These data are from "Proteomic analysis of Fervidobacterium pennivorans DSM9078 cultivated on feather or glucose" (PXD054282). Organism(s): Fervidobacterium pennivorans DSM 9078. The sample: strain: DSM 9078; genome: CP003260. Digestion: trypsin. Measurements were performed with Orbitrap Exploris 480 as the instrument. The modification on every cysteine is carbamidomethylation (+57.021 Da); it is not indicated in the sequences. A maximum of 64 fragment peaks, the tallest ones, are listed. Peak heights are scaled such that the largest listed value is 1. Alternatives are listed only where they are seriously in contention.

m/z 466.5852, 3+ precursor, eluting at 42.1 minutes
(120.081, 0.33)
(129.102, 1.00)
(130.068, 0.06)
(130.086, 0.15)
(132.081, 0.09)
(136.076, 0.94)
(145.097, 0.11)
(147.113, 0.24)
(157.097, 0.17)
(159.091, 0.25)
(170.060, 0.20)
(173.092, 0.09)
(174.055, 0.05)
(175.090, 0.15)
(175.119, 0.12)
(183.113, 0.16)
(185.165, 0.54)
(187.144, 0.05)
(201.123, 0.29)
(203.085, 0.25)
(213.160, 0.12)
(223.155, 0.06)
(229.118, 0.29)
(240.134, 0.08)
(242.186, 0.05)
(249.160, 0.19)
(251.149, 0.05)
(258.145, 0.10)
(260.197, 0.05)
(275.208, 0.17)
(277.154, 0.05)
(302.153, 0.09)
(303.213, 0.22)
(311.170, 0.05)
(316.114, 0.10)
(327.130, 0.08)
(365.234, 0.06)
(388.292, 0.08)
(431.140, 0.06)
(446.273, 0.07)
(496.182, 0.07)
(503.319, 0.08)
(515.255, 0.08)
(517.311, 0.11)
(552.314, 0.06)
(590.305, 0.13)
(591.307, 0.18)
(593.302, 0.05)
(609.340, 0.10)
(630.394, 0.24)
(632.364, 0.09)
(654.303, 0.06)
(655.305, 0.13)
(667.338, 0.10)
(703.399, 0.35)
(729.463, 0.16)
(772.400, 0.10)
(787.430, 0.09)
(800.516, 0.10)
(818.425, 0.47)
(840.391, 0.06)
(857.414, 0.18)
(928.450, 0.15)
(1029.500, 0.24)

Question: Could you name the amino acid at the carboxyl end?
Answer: Lysine [K].

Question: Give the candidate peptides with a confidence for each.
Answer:
  IVGVTAW[Trp->Kynurenin]DNYKK 90%

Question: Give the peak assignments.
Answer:
y1-H2O 129.10
y1-NH3 130.09
Imm-Y 136.08
y1 147.11
Imm-W 159.09
a2 185.17
b2 213.16
internal GVT-H2O 240.13
a3 242.19
internal GVT 258.15
y2 275.21
y8^2 515.26
y4 552.31
y10^2 593.30
y5 667.34
y6-NH3 840.39
y6 857.41
y7 928.45
y8 1029.50

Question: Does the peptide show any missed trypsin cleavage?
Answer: 1: after K11.

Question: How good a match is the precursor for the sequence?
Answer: That is an error of -0.9 ppm, since the calculated m/z is 466.5856.